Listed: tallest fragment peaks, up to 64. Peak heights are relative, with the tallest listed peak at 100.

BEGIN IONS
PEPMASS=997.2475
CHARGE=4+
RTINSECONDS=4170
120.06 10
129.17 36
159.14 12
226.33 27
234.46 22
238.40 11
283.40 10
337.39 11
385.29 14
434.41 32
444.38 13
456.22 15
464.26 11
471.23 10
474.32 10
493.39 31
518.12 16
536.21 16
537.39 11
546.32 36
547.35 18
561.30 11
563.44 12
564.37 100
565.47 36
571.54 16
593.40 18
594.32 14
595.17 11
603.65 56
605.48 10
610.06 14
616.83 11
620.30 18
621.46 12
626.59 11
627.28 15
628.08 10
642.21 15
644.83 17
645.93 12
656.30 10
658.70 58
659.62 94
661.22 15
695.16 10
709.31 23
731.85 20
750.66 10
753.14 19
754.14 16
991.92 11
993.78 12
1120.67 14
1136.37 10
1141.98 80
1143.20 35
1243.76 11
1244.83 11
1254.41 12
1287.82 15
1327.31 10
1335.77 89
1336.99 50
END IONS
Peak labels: y2 +SK at 234.46; y4 +SL at 434.41; y6 +SV at 620.30; b4 at 493.39; b5 +A at 564.37; b8^2+ +PPE at 444.38; b9^2+ +M[Oxidation] at 518.12; y1-H2O at 129.17; b10^2+ or b5-H2O at 546.32; immonium F at 120.06; immonium W at 159.14; b5 iso1 at 565.47
Ranking: {"KVQHAPPEM[Oxidation]GPQPSAEASWQFFMSDKPLNLSVSLSK at M+1": 0.70, "KVQHAPPEM[Oxidation]GPQPSAEASWQ[Deamidated]FFMSDKPLNLSVSLSK": 0.05}
Either deamidation, or the instrument picked a heavier isotope.

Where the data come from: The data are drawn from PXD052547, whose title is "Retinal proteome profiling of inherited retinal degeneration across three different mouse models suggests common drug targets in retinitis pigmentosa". organism=Mus musculus. The sample: material: retina; genotype: RhoP23H/WT heterozygous; health: retinitis pigmentosa model (autosomal dominant). For digestion, trypsin was used. Spectra were recorded on Orbitrap Fusion Lumos using HCD fragmentation. Fragment tolerance: 0.5 m/z.